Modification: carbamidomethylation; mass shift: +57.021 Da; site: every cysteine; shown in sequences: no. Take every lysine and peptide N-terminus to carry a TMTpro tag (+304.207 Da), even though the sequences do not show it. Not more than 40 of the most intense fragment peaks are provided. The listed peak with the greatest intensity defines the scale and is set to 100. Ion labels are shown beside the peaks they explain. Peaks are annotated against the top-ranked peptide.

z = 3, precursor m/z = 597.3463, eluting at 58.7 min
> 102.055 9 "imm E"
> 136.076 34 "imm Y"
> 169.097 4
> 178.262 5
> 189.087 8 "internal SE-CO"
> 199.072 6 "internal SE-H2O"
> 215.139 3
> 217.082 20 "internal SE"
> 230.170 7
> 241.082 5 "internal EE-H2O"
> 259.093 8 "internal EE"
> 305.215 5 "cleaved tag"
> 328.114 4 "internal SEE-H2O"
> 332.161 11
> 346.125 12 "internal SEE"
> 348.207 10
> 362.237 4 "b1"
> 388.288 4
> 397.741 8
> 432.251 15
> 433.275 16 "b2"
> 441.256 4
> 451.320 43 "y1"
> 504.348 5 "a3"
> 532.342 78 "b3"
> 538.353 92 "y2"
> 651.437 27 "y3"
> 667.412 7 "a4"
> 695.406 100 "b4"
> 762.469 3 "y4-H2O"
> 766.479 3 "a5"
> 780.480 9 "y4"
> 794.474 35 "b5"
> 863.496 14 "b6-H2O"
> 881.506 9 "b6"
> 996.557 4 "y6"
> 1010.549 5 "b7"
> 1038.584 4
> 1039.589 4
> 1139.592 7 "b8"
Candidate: GAVYVSEELSK
Confidence: very high, 99%
Alternative assignments: none
Molecular formula: C68[13C]14H134N14[15N]4O25
Calculated monoisotopic mass: 1789.0119 Da
Mass error: +2.9 ppm
Share of listed intensity explained: 88%
Backbone bonds with an ion: 10 of 10
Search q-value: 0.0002
Protein: A-kinase anchor protein 12 (Akap12, Q9WTQ5)
Protein positions: 856-866
Measured neutral mass: 1789.017 Da

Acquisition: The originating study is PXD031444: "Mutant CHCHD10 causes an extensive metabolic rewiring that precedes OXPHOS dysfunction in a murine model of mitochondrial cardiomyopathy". Taxon: Mus musculus. Recorded for this sample: material: heart. Proteolysis was carried out with trypsin. Recorded with HCD fragmentation (instrument: Orbitrap Fusion Lumos).